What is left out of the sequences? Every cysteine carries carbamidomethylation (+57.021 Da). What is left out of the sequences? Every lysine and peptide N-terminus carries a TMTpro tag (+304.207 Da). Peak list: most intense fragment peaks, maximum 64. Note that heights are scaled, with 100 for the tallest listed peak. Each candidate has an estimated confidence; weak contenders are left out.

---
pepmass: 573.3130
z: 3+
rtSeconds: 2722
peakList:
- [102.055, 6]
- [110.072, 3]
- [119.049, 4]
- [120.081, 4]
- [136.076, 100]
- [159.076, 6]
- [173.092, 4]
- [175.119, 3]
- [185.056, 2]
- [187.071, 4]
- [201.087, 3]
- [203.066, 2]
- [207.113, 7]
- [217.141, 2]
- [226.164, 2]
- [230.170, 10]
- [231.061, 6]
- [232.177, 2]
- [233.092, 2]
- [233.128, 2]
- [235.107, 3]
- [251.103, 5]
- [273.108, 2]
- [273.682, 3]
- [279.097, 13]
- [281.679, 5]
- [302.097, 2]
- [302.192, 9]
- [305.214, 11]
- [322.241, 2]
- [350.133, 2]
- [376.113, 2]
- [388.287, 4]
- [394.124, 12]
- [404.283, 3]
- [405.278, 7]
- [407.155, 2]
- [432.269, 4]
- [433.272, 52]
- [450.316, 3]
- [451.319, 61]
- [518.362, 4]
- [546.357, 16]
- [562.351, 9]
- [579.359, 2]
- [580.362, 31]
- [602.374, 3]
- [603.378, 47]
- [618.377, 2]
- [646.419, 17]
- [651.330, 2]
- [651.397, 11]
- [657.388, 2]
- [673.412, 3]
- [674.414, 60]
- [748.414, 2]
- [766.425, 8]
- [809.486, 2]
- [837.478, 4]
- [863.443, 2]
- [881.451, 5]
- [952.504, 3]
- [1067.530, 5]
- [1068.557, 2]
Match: QIGAYDDAEK
Probability correct: 99%
Runners-up: none close
PTMs: only the fixed ones
Molecular formula: C63[13C]14H122N14[15N]4O25
Monoisotopic mass: 1716.9180 Da
Precursor error: -0.5 ppm
Share of listed intensity explained: 87%
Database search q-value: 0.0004
Neutral mass: 1716.917 Da
Order not shown by the fragments: none
Fragment assignments: 102.055 -> imm. E; 136.076 -> imm. Y; 159.076 -> internal-DA-CO; 173.092 -> internal-AE-CO; 187.071 -> internal-DA; 201.087 -> internal-AE; 203.066 -> internal-DD-CO; 207.113 -> internal-AY-CO; 226.164 -> y1^2+; 231.061 -> internal-DD; 235.107 -> internal-AY; 251.103 -> internal-YD-CO; 279.097 -> internal-YD; 281.679 -> y2-H2O^2+; 302.097 -> internal-DDA; 305.214 -> tag ion; 350.133 -> internal-AYD; 394.124 -> internal-YDD; 405.278 -> a1; 407.155 -> internal-GAYD; 433.272 -> b1; 451.319 -> y1; 518.362 -> a2; 546.357 -> b2; 562.351 -> y2-H2O; 580.362 -> y2; 603.378 -> b3; 646.419 -> a4; 651.397 -> y3; 657.388 -> b4-NH3; 674.414 -> b4; 748.414 -> y4-H2O; 766.425 -> y4; 809.486 -> a5; 837.478 -> b5; 863.443 -> y5-H2O; 881.451 -> y5; 952.504 -> b6; 1067.530 -> b7

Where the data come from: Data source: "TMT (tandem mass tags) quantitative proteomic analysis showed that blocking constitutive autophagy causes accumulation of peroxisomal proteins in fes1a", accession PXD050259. Biological source: Arabidopsis thaliana. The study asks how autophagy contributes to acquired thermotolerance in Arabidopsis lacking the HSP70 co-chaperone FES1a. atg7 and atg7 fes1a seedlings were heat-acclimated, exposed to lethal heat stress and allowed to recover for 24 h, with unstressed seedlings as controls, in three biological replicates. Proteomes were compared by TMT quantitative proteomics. Sample details: material: seedlings; medium: MS solid medium. The protein sample was treated with trypsin for digestion. Spectra were acquired by HCD fragmentation; the instrument was Q Exactive HF.